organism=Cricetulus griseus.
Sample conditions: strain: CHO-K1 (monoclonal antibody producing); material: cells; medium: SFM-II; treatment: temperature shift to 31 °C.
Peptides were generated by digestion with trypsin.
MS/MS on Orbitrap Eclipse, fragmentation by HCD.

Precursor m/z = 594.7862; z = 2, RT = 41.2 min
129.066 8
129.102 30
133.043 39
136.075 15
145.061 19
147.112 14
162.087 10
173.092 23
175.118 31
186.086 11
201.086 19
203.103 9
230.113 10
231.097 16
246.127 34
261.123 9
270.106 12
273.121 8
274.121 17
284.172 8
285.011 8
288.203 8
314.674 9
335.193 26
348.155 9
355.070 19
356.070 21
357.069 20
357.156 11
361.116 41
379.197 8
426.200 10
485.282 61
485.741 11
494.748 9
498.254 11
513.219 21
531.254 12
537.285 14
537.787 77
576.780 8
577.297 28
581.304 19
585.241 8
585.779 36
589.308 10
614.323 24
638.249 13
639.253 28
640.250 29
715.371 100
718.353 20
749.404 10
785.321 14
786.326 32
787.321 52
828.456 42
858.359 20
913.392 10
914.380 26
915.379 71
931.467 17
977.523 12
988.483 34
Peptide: [+42.0106]-SAGGREEERR
Posterior probability: 0.99
Share of listed intensity explained: 17%; Bonds covered: 6 of 9; Organism: Cricetulus griseus
Marked peaks: 173.092: a2, 175.118: y1, 201.086: b2, 230.113: a3, 485.741: y8-H2O++, 494.748: y8++, 585.779: precursor-H2O++, 589.308: y4, 718.353: y5, 858.359: b8, 931.467: y7, 988.483: y8